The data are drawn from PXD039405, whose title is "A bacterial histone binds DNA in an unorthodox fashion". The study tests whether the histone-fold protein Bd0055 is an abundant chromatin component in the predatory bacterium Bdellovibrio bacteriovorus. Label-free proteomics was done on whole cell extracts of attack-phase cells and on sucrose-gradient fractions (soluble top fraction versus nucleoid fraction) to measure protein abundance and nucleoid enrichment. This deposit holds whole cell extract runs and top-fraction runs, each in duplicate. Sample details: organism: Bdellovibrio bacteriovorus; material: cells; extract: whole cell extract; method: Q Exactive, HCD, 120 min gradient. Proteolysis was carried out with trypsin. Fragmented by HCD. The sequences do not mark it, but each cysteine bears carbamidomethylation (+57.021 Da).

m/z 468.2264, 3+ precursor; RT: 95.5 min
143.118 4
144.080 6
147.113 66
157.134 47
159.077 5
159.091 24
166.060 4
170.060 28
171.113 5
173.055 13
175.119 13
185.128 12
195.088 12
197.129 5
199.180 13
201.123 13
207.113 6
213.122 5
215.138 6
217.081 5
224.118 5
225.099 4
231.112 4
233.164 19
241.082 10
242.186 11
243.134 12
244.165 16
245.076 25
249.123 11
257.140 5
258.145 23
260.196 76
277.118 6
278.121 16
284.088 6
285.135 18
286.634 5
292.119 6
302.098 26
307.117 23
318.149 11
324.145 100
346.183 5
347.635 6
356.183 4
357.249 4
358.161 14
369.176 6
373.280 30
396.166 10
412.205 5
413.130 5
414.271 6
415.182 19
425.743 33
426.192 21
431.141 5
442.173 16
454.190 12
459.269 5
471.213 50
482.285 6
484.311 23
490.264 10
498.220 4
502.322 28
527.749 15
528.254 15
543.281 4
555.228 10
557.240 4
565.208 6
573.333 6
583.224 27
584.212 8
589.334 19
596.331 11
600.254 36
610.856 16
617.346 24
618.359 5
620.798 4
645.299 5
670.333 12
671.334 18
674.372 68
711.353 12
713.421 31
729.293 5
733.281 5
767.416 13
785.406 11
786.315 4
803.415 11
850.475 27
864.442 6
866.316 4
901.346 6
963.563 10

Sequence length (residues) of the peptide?
Length: 11 residues.

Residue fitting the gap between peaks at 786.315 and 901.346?
Delta = 115.031; match: aspartate (D) (residue mass 115.027).

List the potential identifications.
{"WHFEEGDEILK": 0.99}

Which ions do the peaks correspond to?
ion	m/z
b2	324.145
y2	260.196
y6	674.372
y1	147.113
b3	471.213
b4	600.254
y3	373.280
y4	502.322
int EGD	302.098
imm(W)	159.091
y5	617.346
y4-18	484.311
int GDEI	415.182
b7-18^2+	442.173
int DEI	358.161
y2-18	242.186
y7-18	785.406
y7	803.415
b7	901.346
int EGD-18	284.088
int EEGD	431.141
b5	729.293
b6	786.315
Probably co-isolated: AISAVIHGLEGPIK (3+, m/z 468.94): b2 185.128, y3 357.249, y4 414.271, y7 713.421, y8 850.475, y9 963.563